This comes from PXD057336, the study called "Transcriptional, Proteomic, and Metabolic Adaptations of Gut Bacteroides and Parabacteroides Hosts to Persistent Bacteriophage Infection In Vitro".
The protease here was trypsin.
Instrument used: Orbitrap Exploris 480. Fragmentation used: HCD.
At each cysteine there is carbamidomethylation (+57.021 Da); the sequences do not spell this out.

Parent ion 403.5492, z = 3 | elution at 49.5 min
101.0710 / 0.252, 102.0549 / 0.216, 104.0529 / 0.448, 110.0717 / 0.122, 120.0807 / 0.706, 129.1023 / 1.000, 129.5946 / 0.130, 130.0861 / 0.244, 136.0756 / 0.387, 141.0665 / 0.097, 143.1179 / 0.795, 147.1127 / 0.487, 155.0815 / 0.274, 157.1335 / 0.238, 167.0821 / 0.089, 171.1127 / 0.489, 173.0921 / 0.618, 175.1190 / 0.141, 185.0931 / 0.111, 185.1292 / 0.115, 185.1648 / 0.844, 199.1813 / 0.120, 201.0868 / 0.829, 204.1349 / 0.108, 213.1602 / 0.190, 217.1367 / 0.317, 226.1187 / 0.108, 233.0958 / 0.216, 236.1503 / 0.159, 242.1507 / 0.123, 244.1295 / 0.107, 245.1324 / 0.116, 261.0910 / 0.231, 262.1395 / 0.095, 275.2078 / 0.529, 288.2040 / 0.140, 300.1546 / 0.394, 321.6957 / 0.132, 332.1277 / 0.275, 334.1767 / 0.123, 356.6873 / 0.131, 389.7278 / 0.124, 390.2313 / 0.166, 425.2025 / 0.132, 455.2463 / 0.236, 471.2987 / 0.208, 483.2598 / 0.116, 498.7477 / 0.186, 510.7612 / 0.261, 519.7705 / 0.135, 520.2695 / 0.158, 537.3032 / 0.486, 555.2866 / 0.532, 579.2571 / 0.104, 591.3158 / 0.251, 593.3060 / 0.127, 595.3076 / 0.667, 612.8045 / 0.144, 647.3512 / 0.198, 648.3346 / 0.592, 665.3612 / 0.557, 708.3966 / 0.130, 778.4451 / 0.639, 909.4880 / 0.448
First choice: VAEMIQFDKK (prob. 0.99)
Modifications: none
Molecular formula: C54H89N13O16S
Precursor mass error: -1.1 ppm
Explained intensity: 69%
Cleavages seen: 9 of 9
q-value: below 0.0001
Protein: Phosphoribosylamine--glycine ligase (purD, A0A414KYW1)
Organism: Bacteroides intestinalis
Neutral mass: 1207.626 Da
Residues whose order the peaks leave open: none
Peak assignments: 129.1023: y1-H2O, 201.0868: int. AE, 143.1179: a2, 120.0807: immonium F, 778.4451: y6, 173.0921: int. AE-CO, 648.3346: y5-NH3, 665.3612: y5, 555.2866: y9^2+, 275.2078: y2, 171.1127: b2, 147.1127: y1, 537.3032: y4, 909.4880: y7, 104.0529: immonium M, 300.1546: b3, 217.1367: int. MI-CO, 332.1277: int. AEM, 510.7612: y8-H2O^2+, 101.0710: immonium Q, 130.0861: y1-NH3, 455.2463: y7^2+, 261.0910: int. EM, 233.0958: int. EM-CO, 102.0549: immonium E, 647.3512: y5-H2O, 390.2313: y3, 520.2695: y8^2+ isotope, 519.7705: y8^2+, 129.5946: y2-NH3^2+, 389.7278: y6^2+, 242.1507: int. IQ, 245.1324: int. MI, 244.1295: int. DK